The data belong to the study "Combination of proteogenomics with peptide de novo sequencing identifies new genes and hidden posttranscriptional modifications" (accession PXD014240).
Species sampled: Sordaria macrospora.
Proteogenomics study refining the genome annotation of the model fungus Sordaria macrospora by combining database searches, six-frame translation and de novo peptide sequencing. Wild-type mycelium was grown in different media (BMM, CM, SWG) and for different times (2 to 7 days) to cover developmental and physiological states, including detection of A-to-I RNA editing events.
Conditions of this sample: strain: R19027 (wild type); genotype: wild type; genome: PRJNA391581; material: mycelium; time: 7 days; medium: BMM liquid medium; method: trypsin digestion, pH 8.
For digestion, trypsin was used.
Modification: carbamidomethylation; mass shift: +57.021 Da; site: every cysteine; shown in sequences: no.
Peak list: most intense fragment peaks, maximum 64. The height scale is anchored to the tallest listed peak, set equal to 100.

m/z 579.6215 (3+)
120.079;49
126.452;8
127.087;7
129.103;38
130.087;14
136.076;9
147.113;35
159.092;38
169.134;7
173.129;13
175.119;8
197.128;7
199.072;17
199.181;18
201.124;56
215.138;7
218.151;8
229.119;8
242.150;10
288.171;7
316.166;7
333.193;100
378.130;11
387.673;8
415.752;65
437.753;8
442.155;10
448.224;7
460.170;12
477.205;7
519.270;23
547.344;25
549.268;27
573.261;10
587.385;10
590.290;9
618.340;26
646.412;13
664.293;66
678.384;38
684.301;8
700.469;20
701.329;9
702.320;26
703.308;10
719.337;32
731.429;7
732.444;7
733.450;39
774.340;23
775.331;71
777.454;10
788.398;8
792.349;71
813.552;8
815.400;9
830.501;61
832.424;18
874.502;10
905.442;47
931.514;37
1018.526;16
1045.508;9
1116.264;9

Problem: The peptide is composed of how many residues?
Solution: Residue count: 15.

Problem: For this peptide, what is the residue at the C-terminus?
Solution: K, lysine.

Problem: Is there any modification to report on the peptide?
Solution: No modifications to list.

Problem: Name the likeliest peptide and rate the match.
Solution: LGFSNAELLQDTDWK
Confidence in the match: 0.99
Other candidates: n/a

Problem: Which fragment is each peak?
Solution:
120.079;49 imm. F
126.452;8 unknown
127.087;7 unknown
129.103;38 y1-H2O
130.087;14 y1-NH3
136.076;9 unknown
147.113;35 y1
159.092;38 imm. W
169.134;7 unknown
173.129;13 unknown
175.119;8 unknown
197.128;7 unknown
199.072;17 unknown
199.181;18 unknown
201.124;56 unknown
215.138;7 unknown
218.151;8 unknown
229.119;8 unknown
242.150;10 LQ internal
288.171;7 unknown
316.166;7 y2-NH3
333.193;100 y2
378.130;11 unknown
387.673;8 y6-H2O(2+)
415.752;65 unknown
437.753;8 unknown
442.155;10 unknown
448.224;7 y3
460.170;12 QDTD internal
477.205;7 unknown
519.270;23 unknown
547.344;25 unknown
549.268;27 y4
573.261;10 b6-NH3
587.385;10 unknown
590.290;9 b6
618.340;26 unknown
646.412;13 unknown
664.293;66 y5
678.384;38 unknown
684.301;8 unknown
700.469;20 unknown
701.329;9 b7-H2O
702.320;26 b7-NH3
703.308;10 unknown
719.337;32 b7
731.429;7 unknown
732.444;7 unknown
733.450;39 unknown
774.340;23 y6-H2O
775.331;71 y6-NH3
777.454;10 unknown
788.398;8 unknown
792.349;71 y6
813.552;8 unknown
815.400;9 b8-NH3
830.501;61 unknown
832.424;18 b8
874.502;10 unknown
905.442;47 y7
931.514;37 unknown
1018.526;16 y8
1045.508;9 unknown
1116.264;9 unknown

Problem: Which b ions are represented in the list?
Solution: b6, b7 and b8.

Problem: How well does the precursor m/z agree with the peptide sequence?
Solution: Calculation gives m/z 579.6212, hence an error of +0.5 ppm.

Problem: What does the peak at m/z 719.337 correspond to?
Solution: That peak, m/z 719.337, is b7: the first 7 residues (LGFSNAE), charge 1+.

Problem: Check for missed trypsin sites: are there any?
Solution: No.